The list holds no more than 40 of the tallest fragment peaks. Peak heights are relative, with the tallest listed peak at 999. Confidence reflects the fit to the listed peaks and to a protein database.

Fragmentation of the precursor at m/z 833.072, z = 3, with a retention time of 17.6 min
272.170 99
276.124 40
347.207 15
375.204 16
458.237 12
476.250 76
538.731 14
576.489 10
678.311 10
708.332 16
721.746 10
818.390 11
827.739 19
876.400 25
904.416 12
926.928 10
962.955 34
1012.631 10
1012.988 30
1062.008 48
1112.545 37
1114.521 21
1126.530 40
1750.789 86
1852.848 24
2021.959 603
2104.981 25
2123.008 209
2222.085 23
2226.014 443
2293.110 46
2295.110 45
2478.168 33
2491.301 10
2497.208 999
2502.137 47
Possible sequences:
#1 GFAVTPPELTKDDERYPGHDPR, probable, 90%
Explained intensity: 84%
Backbone bonds with an ion: 7 of 21
Observed mass: 2496.194 Da
Order taken from the database: G1-F2, P7-D13, E14-D20, P21-R22
Peak labels:
272.170 → y2
347.207 → a4
375.204 → b4
458.237 → b5-H2O
476.250 → b5
962.955 → y16(2+)
1062.008 → y18(2+)
1126.530 → y9
2021.959 → y17
2104.981 → y18-H2O
2123.008 → y18
2222.085 → y19
2226.014 → b20
2293.110 → y20
2497.208 → p

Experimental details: enzyme=trypsin. Data were collected on timsTOF Pro.